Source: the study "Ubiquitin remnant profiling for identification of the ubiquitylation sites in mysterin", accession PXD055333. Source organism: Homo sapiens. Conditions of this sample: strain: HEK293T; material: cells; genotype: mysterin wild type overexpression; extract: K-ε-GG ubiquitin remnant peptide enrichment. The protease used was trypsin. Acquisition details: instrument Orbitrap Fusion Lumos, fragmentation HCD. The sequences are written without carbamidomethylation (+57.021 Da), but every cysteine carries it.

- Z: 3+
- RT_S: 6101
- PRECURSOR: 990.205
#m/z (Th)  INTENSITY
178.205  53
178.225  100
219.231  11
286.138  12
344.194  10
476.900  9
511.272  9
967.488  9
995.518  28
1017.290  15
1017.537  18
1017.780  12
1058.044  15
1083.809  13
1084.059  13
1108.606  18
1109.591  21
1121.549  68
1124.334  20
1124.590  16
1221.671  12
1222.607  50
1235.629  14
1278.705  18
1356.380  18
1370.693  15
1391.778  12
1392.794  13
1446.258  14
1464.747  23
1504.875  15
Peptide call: SALSGHLETVILGLLK[+114.0429]TPAQYDASELK
ID confidence: 90%
Modified residues: a diglycine remnant of ubiquitin on K16
Formula: C132H218N34O43
Monoisotopic mass: 2967.5917 Da
Share of listed intensity explained: 36%
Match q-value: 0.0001
Observed mass: 2967.593 Da
Labelled peaks: y10 1121.549, y11 1222.607, y12 1464.747, b10 995.518, b11 1108.606, b12 1221.671, b13 1278.705, b14 1391.778, b15 1504.875